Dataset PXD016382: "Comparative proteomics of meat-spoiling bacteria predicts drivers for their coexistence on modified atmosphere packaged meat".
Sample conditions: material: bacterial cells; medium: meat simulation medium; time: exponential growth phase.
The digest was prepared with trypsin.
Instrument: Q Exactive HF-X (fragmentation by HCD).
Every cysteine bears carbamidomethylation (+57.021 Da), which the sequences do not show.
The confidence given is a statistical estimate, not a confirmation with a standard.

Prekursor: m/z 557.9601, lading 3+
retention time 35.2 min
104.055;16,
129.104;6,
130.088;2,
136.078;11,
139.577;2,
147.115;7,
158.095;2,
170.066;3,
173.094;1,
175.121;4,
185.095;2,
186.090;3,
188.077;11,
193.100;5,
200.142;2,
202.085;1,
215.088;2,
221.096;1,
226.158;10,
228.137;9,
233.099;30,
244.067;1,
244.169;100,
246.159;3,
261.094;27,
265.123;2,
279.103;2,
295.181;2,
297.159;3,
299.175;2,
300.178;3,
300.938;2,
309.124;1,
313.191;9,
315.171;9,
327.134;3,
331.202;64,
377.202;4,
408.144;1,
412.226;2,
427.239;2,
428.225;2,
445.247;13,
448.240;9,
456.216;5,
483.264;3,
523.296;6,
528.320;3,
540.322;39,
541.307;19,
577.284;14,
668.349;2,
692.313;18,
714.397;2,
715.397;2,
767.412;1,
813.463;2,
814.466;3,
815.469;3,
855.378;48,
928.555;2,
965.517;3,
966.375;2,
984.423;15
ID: unidentified
Measured neutral mass: 1670.858 Da